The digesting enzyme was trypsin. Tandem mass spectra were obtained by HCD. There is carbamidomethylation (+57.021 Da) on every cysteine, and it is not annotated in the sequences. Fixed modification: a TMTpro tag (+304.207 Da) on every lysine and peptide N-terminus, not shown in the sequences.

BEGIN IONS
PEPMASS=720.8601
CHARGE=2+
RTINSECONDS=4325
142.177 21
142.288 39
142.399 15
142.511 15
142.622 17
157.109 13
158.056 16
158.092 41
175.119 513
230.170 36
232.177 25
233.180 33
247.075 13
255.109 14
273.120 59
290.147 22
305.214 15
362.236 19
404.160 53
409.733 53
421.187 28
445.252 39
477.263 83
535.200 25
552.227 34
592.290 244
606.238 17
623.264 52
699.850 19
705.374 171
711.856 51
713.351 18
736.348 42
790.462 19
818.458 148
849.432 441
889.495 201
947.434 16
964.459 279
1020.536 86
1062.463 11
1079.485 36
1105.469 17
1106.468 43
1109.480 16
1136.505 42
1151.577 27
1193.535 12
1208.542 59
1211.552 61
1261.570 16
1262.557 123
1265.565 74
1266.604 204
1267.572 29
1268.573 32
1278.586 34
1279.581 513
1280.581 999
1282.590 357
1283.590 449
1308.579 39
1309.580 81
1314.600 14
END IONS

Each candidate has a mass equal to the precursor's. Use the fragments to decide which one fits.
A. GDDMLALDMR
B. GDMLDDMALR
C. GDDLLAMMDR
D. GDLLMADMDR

Selected: C, GDDLLAMMDR. b and y ion matches: 10 for A, 6 for B, 18 for C and 10 for D.

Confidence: confident, 99%
Peak labels:
m/z 157.109: y1-H2O
m/z 158.092: y1-NH3
m/z 175.119: y1
m/z 247.075: internal MD
m/z 273.120: y2-NH3
m/z 290.147: y2
m/z 305.214: tag ion
m/z 362.236: b1
m/z 404.160: y3-NH3
m/z 421.187: y3
m/z 477.263: b2
m/z 535.200: y4-NH3
m/z 552.227: y4
m/z 592.290: b3
m/z 606.238: y5-NH3
m/z 623.264: y5
m/z 705.374: b4
m/z 711.856: p-H2O(2+)
m/z 736.348: y6
m/z 790.462: a5
m/z 818.458: b5
m/z 849.432: y7
m/z 889.495: b6
m/z 947.434: y8-NH3
m/z 964.459: y8
m/z 1020.536: b7
m/z 1062.463: y9-NH3
m/z 1079.485: y9
m/z 1151.577: b8
m/z 1266.604: b9